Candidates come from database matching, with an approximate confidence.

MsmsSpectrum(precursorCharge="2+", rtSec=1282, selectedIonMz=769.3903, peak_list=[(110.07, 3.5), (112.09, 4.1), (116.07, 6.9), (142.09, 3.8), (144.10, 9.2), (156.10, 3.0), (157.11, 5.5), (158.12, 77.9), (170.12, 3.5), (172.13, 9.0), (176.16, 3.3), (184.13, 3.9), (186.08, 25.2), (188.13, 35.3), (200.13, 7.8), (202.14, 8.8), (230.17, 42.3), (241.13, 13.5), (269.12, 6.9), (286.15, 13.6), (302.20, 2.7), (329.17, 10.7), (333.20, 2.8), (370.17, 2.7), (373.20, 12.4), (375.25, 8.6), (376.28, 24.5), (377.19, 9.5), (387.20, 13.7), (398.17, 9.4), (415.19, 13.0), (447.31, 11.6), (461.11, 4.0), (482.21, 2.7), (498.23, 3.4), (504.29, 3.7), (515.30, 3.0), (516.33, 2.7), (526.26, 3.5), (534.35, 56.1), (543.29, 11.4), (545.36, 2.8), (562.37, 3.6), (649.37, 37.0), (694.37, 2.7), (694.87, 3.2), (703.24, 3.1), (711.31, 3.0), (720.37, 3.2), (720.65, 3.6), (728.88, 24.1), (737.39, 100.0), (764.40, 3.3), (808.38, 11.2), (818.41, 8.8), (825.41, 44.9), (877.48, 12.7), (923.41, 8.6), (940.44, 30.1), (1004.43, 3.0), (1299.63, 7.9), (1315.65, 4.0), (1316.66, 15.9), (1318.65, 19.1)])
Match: REEM(+15.99)VLDDSAK(+229.16) [firm, 99%]
Elemental formula: C60[13C]4H109N16[15N]O24S | Monoisotopic mass: 1536.7657 Da | Precursor error: +0.2 ppm | Explained intensity: 51% | Species: Mus musculus | Order not fixed by the main ion series: R1-E2, M4-V5
Peak assignments: y1 +K(+229.16) = 376.28, y2 +A = 447.31, y3 +S = 534.35, y4 +D = 649.37, y5 +D = 764.40, y6 +L = 877.48, b2 +RE = 286.15, b3 +E = 415.19, b8 = 1004.43, y3-H2O = 516.33, b2-NH3 = 269.12, b3-NH3 = 398.17, b4-CH4SO = 498.23, b7-CH4SO = 825.41, b8-CH4SO = 940.44, a3 = 387.20, p-CH4SO++ = 737.39, imm. R-NH3 = 112.09, intact tag = 230.17

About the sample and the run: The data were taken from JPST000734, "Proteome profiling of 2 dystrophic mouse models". The sample comes from Mus musculus. Sample conditions: strain: C57BL/6 background; material: tibialis anterior muscle; health: mixed: healthy and Duchenne muscular dystrophy models; time: 16 weeks of age; multiplexed genotypes: wild type, mdx, mdx52 (3 mice each); fraction: IEF fraction 30. Proteins were subjected to digestion with trypsin. MS/MS on Q Exactive, fragmentation by HCD.